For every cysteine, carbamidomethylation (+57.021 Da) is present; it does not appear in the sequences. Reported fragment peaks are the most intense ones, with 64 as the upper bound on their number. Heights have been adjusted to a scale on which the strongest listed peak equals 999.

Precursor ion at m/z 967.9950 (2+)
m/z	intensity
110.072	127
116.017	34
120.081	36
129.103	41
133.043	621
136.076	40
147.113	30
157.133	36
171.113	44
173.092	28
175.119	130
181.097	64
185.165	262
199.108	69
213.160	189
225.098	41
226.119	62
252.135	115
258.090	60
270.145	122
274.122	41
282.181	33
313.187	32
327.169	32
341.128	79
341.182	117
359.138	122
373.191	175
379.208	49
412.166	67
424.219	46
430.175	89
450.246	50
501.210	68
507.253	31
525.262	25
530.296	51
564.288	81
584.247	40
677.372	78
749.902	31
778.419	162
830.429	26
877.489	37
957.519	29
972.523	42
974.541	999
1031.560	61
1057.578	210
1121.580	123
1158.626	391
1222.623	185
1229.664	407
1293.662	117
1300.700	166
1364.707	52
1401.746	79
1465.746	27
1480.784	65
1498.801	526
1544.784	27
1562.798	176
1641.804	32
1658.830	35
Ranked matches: {"VICPTAATM[Oxidation]PVTLNAGFR": "confident"}
Elemental formula: C84H139N23O25S2
Calculated monoisotopic mass: 1933.9754 Da
Error: +0.0 ppm
Matched intensity: 81%
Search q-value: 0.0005
Source protein: palmitoyl-protein hydrolase (LOC118272632, A0A2H1X153)
Taxon: Spodoptera frugiperda
Precursor neutral mass: 1933.975 Da
Annotation: {"y1": 175.119, "y3": 379.208, "y4": 450.246, "y5": 564.288, "y6": 677.372, "y7": 778.419, "y8": 877.489, "y9": 974.541, "y10": 1121.580, "y11": 1222.623, "y12": 1293.662, "y13": 1364.707, "y14": 1465.746, "y15": 1562.798, "b2": 213.160, "b3": 373.191, "y9-NH3": 957.519, "y10-CH4SO": 1057.578, "y11-CH4SO": 1158.626, "y12-CH4SO": 1229.664, "y13-CH4SO": 1300.700, "y14-CH4SO": 1401.746, "y15-CH4SO": 1498.801, "y15-H2O": 1544.784, "y16-CH4SO": 1658.830, "a2": 185.165, "int(PTA-H2O)": 252.135, "int(PTA)": 270.145, "int(CPT-H2O)": 341.128, "int(PTAA)": 341.182, "int(CPT)": 359.138, "int(CPTA)": 430.175, "imm. F": 120.081, "imm. C(cam)": 133.043}

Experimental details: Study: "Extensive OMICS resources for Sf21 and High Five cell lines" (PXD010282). The study's record names Spodoptera frugiperda and Trichoplusia ni. Recorded for this sample: strain: Sf21; material: cells; extract: tryptic peptides, high pH reversed-phase prefractionated; method: MaxQuant Andromeda peak list, HCD FTMS. Peptides were generated by digestion with trypsin. Processing: isotope clusters collapsed and converted to charge 1; other peaks left as measured.